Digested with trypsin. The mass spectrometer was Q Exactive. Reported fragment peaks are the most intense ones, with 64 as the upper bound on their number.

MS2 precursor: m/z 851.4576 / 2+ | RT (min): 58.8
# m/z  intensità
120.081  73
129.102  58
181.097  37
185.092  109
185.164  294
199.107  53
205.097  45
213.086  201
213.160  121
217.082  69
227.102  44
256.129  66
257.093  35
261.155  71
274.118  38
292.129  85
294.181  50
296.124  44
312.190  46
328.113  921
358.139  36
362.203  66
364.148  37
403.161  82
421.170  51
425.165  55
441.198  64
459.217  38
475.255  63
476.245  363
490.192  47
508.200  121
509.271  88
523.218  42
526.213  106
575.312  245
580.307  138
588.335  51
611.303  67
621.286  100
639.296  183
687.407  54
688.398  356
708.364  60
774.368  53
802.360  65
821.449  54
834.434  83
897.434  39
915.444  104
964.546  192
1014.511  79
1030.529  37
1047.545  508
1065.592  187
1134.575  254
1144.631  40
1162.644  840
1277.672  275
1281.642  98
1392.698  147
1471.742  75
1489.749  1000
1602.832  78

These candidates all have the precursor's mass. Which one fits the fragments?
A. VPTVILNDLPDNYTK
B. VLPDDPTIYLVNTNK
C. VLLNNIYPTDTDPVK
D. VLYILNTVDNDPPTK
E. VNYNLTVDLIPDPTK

B; VLPDDPTIYLVNTNK. The counts of b and y ions that match are 1 for A, 14 for B, 3 for C, 3 for D and 1 for E.

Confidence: 99%
What each peak is:
y(2): 261.155
y(3): 362.203
y(4): 476.245
y(5): 575.312
y(6): 688.398
y(8): 964.546
y(9): 1065.592
y(10): 1162.644
y(11): 1277.672
y(12): 1392.698
y(13): 1489.749
y(14): 1602.832
b(2): 213.160
b(9): 1014.511
y(1)-H2O: 129.102
y(4)-NH3: 459.217
y(7)-NH3: 834.434
y(10)-H2O: 1144.631
y(13)-H2O: 1471.742
a(2): 185.164
internal PT-H2O: 181.097
internal PD-CO: 185.092
internal PT: 199.107
internal PD: 213.086
internal PTI-H2O: 294.181
internal PTI: 312.190
internal PDD: 328.113
internal PDDP: 425.165
internal LPDD: 441.198
internal PTIY: 475.255
internal PDDPT: 526.213
internal PTIYL: 588.335
internal PDDPTI: 639.296
internal PTIYLV: 687.407